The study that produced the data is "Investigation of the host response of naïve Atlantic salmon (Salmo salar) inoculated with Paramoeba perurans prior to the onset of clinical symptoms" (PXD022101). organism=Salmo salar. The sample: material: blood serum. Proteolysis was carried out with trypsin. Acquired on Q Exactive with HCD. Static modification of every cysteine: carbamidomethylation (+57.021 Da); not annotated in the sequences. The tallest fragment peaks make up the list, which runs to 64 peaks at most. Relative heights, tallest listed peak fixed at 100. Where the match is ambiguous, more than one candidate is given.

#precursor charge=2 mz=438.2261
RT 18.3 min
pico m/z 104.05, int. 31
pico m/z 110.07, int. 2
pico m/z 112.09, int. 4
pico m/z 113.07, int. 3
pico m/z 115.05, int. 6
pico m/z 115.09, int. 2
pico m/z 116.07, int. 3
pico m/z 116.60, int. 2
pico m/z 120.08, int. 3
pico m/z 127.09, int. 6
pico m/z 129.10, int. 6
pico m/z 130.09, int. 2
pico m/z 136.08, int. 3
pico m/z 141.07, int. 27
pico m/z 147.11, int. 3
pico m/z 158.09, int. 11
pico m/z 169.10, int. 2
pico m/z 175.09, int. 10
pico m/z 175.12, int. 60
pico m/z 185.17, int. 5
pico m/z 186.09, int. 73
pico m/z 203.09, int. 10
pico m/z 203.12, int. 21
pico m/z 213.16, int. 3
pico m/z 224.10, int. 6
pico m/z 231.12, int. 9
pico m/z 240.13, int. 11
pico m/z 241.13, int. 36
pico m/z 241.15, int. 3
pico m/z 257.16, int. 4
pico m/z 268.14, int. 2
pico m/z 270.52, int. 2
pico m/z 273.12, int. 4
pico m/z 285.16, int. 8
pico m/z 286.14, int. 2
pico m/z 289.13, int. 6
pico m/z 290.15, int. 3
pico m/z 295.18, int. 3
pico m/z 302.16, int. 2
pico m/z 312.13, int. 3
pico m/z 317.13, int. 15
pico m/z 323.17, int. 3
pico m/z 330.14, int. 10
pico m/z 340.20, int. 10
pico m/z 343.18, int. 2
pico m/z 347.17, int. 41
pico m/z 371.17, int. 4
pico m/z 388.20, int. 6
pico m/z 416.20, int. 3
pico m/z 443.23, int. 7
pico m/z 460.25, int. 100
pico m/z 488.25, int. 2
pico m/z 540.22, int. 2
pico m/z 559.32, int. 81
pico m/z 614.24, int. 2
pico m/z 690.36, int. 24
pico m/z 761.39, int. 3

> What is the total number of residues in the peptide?
Residue count: 9.

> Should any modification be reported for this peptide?
No modification to report.

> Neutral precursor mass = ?
With 1.00728 as the proton mass, (m/z − 1.00728) × 2 = 874.438 Da.

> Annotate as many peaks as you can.
104.05 (M immonium), 112.09 (R-NH3 immonium), 115.05 (b2), 158.09 (a3), 175.09 (internal AM-CO), 175.12 (y1), 185.17 (internal VI-CO), 186.09 (b3), 203.09 (internal AM), 203.12 (internal MV-CO), 213.16 (internal VI), 231.12 (internal MV), 273.12 (y2-NH3), 286.14 (internal IGD), 289.13 (a4), 290.15 (y2), 302.16 (internal AMV), 317.13 (b4), 330.14 (y3-NH3), 347.17 (y3), 388.20 (a5), 416.20 (b5), 443.23 (y4-NH3), 460.25 (y4), 559.32 (y5), 690.36 (y6), 761.39 (y7)

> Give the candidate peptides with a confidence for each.
GGAMVIGDR (prob. 0.90)

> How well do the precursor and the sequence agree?
Using the theoretical m/z of 438.2238, one obtains an error of +5.2 ppm.